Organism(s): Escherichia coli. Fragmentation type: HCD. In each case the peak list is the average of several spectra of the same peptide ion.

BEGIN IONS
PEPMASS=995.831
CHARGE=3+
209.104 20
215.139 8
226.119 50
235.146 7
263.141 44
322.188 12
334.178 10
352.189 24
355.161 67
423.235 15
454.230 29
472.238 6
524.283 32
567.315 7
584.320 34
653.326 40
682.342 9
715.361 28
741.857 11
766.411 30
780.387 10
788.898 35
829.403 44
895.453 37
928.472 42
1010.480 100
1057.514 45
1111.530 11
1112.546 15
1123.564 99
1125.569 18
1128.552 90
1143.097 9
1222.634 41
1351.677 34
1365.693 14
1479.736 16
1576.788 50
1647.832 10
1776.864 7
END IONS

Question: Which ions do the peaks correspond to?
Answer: 322.188: y2 +FR; 423.235: y3 +T; 524.283: y4 +T; 653.326: y5 +E; 766.411: y6 +L; 895.453: y7 +E; 1010.480: y8 +D; 1123.564: y9 +I; 1222.634: y10 +V; 1351.677: y11 +E; 1479.736: y12 +Q; 1576.788: y13 +P; 788.898: y13^2; 1647.832: y14 +A; 1776.864: y15 +E; 780.387: y13-17^2; 209.104: AH internal; 226.119: PQ internal; 235.146: YV-28 internal; 263.141: YV internal; 355.161: PQE internal; 454.230: PQEV internal; 567.315: PQEVI internal; 682.342: PQEVID internal

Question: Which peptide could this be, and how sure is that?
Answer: HKAHYVLM[+15.9949]NVEAPQEVIDELETTFR
Confidence in the match: 99%
Could also be: none close

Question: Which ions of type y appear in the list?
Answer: y2, y3, y4, y5, y6, y7, y8, y9, y10, y11, y12, y13, y14 and y15.